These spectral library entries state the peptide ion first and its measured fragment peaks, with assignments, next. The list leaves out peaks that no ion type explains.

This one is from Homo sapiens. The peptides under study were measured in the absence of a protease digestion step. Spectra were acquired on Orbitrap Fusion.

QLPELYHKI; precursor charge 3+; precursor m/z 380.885
136.075|0.83 <Y immonium>
214.155|0.62 <a2>
224.139|1.00 <b2-H2O>
243.170|0.19 <y2-NH3>
260.197|0.77 <y2>
340.186|0.63 <int(LPE)>
397.256|0.93 <y3>
414.213|0.56 <int(LYH)>
429.225|0.23 <int(YHK)>
450.236|0.45 <b4-H2O>
542.310|0.24 <y4-H2O>
543.256|0.28 <int(ELYH)>
560.319|0.49 <y4>
673.403|0.24 <y5>
768.403|0.23 <int(PELYHK)>
784.439|0.38 <y6-H2O>
802.446|0.38 <y6>
Match confidence: 0.99

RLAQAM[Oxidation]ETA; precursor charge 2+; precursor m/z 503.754
102.055|0.04 <E immonium>
173.093|0.04 <y2-H2O>
191.104|0.19 <y2>
270.194|0.05 <b2>
270.668|0.06 <b5 2+>
277.087|0.09 <int(M[Oxidation]E)>
341.232|0.09 <b3>
344.185|0.04 <b6 2+>
441.295|0.07 <a4>
449.172|0.04 <y4-H2O>
469.291|0.53 <b4>
512.334|0.35 <a5>
540.329|1.00 <b5>
623.366|0.30 <b6-CH4SO>
687.365|0.59 <b6>
752.409|0.34 <b7-CH4SO>
788.412|0.28 <a7>
816.407|0.38 <b7>
853.458|0.14 <b8-CH4SO>
Match confidence: 0.99

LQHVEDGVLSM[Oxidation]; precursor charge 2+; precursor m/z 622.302
166.053|0.60 <y1>
189.087|0.24 <y2-CH4SO>
237.133|0.10 <int(HV)>
253.085|0.79 <y2>
379.209|0.17 <b3>
722.345|0.15 <b6>
751.371|0.15 <a7>
779.367|0.69 <b7>
850.438|0.31 <a8>
878.434|1.00 <b8>
Match confidence: 0.99